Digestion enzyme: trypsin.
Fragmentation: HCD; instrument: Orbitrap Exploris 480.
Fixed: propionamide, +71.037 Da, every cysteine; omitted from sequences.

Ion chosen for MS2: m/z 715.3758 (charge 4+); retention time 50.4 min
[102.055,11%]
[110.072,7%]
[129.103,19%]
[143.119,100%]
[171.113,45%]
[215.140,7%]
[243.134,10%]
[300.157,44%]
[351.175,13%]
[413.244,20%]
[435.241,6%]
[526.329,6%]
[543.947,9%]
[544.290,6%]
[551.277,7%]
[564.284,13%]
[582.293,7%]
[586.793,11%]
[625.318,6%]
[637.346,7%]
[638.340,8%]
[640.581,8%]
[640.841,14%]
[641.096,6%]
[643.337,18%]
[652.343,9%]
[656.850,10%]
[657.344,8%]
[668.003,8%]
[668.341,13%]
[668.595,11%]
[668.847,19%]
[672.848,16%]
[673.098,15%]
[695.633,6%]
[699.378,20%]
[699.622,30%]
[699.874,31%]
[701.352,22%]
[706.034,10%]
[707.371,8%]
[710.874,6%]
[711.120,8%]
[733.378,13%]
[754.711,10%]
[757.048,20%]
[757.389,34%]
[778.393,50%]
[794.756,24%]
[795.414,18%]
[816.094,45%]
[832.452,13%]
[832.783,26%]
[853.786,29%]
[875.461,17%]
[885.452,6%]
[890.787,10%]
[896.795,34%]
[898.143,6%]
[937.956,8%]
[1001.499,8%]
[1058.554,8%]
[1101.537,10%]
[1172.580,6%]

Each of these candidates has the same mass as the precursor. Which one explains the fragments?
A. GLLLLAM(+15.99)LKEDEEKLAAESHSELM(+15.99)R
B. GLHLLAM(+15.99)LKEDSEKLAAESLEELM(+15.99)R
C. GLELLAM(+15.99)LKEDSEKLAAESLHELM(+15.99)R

(C)
b and y ions matched to peaks: 4 for A, 4 for B and 23 for C.

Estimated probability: 99%
Peak assignments: 102.055 [imm(E)]; 110.072 [imm(H)]; 143.119 [a2]; 171.113 [b2]; 215.140 [internal LE-28]; 243.134 [internal LE]; 300.157 [b3]; 351.175 [y5^2+]; 413.244 [b4]; 435.241 [y3]; 526.329 [b5]; 543.947 [y14^3+]; 551.277 [y9^2+]; 564.284 [y4]; 582.293 [y15^3+]; 586.793 [y10^2+]; 625.318 [y16^3+]; 637.346 [y5-64]; 643.337 [y11^2+]; 668.003 [y17^3+]; 668.341 [y17^3+ iso1]; 672.848 [y23^4+]; 673.098 [y23^4+ iso1]; 699.378 [prec-64^4+]; 701.352 [y5]; 707.371 [y12^2+]; 710.874 [prec-18^4+]; 711.120 [prec-17^4+]; 754.711 [y19^3+]; 778.393 [y20^3+]; 816.094 [y21^3+]; 853.786 [y22^3+]; 896.795 [y23^3+]; 1001.499 [y17^2+]; 1101.537 [y9]; 1172.580 [y10]